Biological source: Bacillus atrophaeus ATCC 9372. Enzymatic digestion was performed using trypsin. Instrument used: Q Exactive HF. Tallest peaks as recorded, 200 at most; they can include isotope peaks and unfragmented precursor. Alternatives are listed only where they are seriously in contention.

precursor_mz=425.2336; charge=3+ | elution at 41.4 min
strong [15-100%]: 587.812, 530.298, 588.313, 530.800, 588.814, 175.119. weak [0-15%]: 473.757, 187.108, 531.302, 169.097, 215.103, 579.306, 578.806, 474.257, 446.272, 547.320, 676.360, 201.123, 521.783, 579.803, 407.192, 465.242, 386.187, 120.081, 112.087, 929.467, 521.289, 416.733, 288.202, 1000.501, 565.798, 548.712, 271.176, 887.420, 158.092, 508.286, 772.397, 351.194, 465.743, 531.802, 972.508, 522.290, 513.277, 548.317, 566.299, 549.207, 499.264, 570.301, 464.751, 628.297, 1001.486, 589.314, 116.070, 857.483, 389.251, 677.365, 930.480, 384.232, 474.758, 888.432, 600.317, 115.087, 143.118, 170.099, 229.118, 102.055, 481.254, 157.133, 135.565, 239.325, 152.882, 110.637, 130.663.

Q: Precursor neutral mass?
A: Taking the proton mass 1.00728 off the m/z and then multiplying by 3 gives 1272.679 Da.

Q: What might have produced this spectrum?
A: VDLNRETGTIR
Confidence in the match: 0.99

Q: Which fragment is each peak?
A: 175.119 [y1]; 288.202 [y2]; 389.251 [y3]; 446.272 [y4]; 547.320 [y5]; 676.360 [y6]; 416.733 [y7(2+)]; 473.757 [y8(2+)]; 530.298 [y9(2+)]; 587.812 [y10(2+)]; 215.103 [b2]; 158.092 [y1-NH3]; 271.176 [y2-NH3]; 464.751 [y8-H2O(2+)]; 465.242 [y8-NH3(2+)]; 521.289 [y9-H2O(2+)]; 521.783 [y9-NH3(2+)]; 578.806 [y10-H2O(2+)]; 187.108 [a2]; 201.123 [int(DL-CO)]; 229.118 [int(DL)]; 384.232 [int(LNR)]; 499.264 [int(DLNR)]; 513.277 [int(LNRE)]; 102.055 [imm. E]; 112.087 [imm. R-NH3]; 465.743 [y8-NH3(2+) isotope]; 474.257 [y8(2+) isotope]; 474.758 [y8(2+) 2nd isotope]; 530.800 [y9(2+) isotope]; 531.302 [y9(2+) 2nd isotope]; 531.802 [y9(2+) 3rd isotope]; 579.306 [y10-H2O(2+) isotope]; 579.803 [y10-H2O(2+) 2nd isotope]; 588.313 [y10(2+) isotope]; 588.814 [y10(2+) 2nd isotope]; 589.314 [y10(2+) 3rd isotope]; 677.365 [y6 isotope]

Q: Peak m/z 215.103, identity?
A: Identity of m/z 215.103: b2 - the first 2 residues (VD), charge 1+.

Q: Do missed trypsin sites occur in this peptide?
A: 1, located after R5.